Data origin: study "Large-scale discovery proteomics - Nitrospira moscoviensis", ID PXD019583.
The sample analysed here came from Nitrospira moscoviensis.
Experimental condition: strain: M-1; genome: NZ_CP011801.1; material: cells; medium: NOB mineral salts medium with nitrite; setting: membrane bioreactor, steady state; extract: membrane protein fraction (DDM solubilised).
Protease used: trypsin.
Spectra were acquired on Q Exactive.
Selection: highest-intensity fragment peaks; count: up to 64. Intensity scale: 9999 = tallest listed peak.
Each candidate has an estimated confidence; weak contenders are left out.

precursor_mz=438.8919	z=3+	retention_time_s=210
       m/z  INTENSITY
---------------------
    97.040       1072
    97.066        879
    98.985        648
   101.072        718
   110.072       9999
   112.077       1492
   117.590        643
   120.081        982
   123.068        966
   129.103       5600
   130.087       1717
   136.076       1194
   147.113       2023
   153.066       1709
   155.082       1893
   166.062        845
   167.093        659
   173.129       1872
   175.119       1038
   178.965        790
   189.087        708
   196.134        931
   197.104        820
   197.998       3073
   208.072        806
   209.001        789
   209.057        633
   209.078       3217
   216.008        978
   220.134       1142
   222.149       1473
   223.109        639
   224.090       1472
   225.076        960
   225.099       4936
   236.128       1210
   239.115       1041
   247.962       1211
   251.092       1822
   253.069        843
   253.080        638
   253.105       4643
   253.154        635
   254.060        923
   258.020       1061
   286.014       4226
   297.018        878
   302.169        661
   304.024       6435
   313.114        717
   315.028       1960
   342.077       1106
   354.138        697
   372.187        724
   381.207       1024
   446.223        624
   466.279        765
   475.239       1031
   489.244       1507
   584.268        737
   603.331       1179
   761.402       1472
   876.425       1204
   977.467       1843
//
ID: ISHTDSAHRYK
Posterior probability: 99%
Modifications: none
Formula: C56H87N19O18
Theoretical neutral mass: 1313.6476 Da
Explained intensity: 32%
Bonds covered: 6 of 10
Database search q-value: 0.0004
Taxon: Nitrospira moscoviensis
Observed mass: 1313.654 Da
Peak labels: 110.072 (imm(H)), 129.103 (y(1)-H2O+), 130.087 (y(1)-NH3+), 136.076 (imm(Y)), 147.113 (y(1)+), 173.129 (a(2)+), 302.169 (y(4)++), 354.138 (int HTD), 381.207 (y(6)++), 466.279 (y(3)+), 489.244 (y(8)++), 603.331 (y(4)+), 761.402 (y(6)+), 876.425 (y(7)+), 977.467 (y(8)+)